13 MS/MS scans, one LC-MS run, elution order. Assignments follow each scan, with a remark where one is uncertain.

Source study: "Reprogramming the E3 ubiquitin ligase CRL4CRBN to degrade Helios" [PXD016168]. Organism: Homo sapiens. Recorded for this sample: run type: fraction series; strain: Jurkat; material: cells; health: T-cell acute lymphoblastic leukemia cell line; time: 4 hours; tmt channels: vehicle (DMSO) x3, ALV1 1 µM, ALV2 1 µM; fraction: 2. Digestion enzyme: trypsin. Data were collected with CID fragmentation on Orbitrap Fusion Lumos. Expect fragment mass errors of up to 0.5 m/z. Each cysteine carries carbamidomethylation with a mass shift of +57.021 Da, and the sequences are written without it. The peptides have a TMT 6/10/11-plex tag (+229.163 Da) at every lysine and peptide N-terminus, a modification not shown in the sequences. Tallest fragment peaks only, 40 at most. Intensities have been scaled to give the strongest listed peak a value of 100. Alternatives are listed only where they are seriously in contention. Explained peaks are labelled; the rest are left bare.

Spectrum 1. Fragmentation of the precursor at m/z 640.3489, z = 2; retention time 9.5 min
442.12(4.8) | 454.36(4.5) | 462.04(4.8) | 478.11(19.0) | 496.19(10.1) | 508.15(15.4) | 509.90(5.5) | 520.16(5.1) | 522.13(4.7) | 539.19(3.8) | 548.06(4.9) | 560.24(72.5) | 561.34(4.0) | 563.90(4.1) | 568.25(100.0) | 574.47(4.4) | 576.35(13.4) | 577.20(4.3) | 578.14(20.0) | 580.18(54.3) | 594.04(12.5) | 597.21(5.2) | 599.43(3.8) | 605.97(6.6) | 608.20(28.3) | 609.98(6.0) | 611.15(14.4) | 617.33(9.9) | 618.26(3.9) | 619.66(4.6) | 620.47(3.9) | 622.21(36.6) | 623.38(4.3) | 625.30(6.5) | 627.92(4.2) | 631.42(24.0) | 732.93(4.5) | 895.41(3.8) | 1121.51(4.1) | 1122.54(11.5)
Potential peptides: unassigned
Measured neutral mass: 1278.683 Da

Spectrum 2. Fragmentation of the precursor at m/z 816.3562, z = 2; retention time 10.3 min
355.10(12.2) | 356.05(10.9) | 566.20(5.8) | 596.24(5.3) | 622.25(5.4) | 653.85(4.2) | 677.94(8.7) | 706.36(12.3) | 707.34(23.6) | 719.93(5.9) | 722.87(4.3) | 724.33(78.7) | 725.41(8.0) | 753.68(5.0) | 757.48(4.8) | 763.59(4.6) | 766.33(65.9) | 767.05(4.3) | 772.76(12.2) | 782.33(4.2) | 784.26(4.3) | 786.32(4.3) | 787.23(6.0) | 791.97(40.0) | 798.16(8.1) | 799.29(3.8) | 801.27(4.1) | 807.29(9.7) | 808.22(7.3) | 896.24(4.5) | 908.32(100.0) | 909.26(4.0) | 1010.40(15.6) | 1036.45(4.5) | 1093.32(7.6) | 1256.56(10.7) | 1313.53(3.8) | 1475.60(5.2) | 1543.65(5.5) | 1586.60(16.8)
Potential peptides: unidentified
Measured neutral mass: 1630.698 Da

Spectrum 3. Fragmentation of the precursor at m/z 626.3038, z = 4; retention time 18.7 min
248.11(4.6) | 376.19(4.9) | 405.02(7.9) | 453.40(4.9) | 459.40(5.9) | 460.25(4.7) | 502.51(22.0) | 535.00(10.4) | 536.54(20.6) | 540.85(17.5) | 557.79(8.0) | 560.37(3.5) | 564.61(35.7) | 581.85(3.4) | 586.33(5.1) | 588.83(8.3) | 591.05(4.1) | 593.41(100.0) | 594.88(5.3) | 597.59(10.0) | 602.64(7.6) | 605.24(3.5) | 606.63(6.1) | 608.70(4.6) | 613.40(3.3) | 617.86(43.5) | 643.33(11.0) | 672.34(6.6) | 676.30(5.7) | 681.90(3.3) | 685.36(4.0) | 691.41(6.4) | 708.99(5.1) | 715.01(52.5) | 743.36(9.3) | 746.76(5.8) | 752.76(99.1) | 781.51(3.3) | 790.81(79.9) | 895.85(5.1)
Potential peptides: no confident match
Measured neutral mass: 2501.186 Da

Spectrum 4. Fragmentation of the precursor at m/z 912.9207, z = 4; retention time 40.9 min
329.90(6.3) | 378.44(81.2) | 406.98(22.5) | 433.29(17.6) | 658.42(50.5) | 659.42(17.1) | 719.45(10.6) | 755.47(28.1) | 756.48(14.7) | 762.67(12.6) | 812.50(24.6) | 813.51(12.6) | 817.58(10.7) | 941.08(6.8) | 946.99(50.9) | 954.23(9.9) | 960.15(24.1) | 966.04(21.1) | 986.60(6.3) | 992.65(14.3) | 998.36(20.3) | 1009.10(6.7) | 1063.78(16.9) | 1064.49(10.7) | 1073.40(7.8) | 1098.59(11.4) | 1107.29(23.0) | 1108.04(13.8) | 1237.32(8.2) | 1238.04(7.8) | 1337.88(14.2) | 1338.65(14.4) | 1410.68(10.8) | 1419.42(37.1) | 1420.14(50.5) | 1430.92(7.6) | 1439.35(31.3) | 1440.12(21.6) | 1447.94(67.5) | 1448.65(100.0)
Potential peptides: no peptide assigned
Measured neutral mass: 3647.654 Da

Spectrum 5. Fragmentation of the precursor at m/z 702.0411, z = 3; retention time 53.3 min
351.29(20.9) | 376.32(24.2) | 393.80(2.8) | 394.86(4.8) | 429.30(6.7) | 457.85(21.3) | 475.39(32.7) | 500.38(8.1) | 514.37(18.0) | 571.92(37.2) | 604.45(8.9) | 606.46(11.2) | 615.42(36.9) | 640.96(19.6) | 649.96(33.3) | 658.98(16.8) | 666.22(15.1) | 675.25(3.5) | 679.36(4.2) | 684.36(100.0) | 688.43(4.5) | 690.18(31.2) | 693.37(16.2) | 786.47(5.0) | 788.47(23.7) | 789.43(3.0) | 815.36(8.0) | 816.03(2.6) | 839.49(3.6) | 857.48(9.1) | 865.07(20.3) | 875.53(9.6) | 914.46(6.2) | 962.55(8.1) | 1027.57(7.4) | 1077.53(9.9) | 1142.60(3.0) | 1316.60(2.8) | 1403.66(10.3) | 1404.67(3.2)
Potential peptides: no reliable match
Measured neutral mass: 2103.101 Da

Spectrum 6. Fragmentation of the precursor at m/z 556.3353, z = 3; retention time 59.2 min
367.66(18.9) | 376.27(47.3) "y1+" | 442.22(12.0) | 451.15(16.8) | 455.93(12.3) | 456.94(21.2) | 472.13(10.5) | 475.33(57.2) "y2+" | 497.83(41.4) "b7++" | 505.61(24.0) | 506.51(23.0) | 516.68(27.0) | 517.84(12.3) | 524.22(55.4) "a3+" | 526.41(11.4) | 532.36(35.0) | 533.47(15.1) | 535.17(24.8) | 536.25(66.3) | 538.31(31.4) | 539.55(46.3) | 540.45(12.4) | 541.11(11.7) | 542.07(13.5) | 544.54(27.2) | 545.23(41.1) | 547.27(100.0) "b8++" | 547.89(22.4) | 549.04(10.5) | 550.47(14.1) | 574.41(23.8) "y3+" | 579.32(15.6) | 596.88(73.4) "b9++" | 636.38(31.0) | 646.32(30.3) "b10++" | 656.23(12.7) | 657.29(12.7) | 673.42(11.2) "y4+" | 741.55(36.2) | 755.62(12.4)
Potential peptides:
1. AHNDVVEVVVK (confidence 75%)
2. another sequence or form (confidence 25%)
Measured neutral mass: 1665.984 Da

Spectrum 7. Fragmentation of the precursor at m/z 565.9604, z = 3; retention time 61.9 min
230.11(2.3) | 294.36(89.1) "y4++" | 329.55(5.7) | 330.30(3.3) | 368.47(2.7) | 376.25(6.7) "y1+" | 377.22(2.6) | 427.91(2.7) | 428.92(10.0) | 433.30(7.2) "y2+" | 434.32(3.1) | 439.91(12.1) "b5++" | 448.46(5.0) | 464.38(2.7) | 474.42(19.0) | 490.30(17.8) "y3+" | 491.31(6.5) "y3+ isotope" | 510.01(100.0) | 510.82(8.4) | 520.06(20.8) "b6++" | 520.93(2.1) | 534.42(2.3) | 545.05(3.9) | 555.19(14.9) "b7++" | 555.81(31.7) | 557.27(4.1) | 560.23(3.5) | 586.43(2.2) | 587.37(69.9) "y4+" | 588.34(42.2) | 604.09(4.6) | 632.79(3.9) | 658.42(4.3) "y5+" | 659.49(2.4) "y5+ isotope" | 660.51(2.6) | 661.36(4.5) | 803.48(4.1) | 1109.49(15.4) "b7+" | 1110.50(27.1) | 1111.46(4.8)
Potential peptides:
1. ILDM(+15.99)CCAPGGK (confidence 85%)
2. another sequence or form (confidence 15%)
Mods: oxidation on M4
Theoretical neutral mass: 1694.8560 Da
Backbone bonds with an ion: 6 of 10
Protein match: 28S rRNA (cytosine(4447)-C(5))-methyltransferase (NOP2, P46087)
Position in protein: 388-398
Measured neutral mass: 1694.859 Da

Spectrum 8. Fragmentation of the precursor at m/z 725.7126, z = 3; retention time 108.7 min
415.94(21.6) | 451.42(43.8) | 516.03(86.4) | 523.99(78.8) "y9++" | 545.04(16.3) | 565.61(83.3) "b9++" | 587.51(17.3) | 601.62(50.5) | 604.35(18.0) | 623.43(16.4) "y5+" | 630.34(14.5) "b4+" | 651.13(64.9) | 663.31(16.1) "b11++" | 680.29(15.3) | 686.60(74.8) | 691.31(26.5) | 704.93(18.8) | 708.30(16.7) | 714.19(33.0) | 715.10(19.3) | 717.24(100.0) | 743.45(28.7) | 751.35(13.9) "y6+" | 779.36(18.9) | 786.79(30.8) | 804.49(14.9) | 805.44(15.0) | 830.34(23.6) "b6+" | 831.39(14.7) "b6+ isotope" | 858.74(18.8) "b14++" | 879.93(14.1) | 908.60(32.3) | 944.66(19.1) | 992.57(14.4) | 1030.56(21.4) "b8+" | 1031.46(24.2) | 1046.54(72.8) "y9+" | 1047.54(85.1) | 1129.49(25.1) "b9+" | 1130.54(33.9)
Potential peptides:
1. EAAEAEAEVPVVQYVGER (confidence 85%)
2. another sequence or form (confidence 15%)
Mods: only the fixed ones
Theoretical neutral mass: 2174.1058 Da
Backbone bonds with an ion: 8 of 17
Protein match: RCC1-like G exchanging factor-like protein (RCC1L, Q96I51)
Position in protein: 37-54
Measured neutral mass: 2174.116 Da

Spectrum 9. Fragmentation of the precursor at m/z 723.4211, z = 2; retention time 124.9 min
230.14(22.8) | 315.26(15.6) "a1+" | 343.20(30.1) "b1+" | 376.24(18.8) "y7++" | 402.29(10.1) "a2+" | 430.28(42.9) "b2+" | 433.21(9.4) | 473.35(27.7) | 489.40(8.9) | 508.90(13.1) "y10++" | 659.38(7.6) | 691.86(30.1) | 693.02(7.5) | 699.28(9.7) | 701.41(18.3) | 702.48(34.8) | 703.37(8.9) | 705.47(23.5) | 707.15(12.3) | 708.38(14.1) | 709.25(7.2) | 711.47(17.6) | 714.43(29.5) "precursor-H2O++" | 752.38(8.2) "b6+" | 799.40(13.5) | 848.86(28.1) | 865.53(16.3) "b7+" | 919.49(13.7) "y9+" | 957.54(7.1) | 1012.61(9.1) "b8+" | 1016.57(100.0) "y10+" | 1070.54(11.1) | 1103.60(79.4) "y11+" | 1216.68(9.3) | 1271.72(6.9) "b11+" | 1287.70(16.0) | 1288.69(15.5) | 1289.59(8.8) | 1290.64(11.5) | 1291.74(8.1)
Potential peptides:
1. LSPPAGLFTSAR (confidence 95%)
Mods: only the fixed ones
Theoretical neutral mass: 1444.8241 Da
Backbone bonds with an ion: 8 of 11
Protein match: Signal transducer and activator of transcription 5A (STAT5A, P42229)
Position in protein: 779-790
Measured neutral mass: 1444.828 Da

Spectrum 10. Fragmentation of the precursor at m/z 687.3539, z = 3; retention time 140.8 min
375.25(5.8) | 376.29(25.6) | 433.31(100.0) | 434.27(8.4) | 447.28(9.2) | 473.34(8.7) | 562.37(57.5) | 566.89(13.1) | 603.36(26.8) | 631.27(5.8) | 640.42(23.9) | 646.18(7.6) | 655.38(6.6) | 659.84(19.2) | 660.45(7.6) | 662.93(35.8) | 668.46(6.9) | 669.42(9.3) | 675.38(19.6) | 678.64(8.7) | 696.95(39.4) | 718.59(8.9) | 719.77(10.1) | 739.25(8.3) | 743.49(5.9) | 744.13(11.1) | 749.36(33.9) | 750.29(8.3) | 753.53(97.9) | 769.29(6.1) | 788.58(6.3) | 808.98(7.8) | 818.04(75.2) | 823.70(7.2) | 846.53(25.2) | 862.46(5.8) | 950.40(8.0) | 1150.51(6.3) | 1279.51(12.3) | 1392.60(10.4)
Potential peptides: no confident match
Measured neutral mass: 2059.040 Da

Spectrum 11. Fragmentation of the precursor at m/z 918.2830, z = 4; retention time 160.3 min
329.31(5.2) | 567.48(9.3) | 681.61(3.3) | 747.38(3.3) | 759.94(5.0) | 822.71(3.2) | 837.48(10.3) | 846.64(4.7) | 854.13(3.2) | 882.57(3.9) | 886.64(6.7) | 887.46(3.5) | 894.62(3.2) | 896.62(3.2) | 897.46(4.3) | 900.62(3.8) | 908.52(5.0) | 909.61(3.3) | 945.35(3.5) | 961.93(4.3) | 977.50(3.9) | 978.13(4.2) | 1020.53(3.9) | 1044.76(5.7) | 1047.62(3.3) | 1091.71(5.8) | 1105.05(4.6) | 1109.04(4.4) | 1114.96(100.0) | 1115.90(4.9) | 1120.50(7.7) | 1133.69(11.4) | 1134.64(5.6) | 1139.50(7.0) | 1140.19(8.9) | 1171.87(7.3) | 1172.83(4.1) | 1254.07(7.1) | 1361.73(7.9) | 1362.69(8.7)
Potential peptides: unidentified
Measured neutral mass: 3669.103 Da

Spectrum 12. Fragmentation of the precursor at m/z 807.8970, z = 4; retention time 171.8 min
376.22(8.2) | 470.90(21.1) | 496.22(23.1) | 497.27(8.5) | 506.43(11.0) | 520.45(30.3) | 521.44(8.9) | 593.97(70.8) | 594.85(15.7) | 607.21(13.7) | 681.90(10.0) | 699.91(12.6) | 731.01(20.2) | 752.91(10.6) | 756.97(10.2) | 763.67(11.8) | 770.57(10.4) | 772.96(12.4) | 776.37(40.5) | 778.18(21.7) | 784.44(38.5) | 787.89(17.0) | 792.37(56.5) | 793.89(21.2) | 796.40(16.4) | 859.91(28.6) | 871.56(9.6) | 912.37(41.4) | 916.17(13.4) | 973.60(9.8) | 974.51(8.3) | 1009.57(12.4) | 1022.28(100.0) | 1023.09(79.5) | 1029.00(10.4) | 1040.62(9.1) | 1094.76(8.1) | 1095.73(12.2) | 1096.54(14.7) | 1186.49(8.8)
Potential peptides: no confident match
Measured neutral mass: 3227.559 Da

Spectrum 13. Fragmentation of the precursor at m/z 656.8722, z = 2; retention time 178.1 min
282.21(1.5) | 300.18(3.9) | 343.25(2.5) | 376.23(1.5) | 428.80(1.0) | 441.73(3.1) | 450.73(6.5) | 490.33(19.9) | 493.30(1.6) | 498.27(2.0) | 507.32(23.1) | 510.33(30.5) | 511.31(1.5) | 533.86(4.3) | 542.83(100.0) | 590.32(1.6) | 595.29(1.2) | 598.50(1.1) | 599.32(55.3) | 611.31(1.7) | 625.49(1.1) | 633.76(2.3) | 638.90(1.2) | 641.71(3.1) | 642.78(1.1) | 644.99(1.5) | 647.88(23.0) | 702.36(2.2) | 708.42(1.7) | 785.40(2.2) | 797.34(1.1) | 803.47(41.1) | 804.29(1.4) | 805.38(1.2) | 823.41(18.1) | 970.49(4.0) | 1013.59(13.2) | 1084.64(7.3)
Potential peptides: none found
Measured neutral mass: 1311.730 Da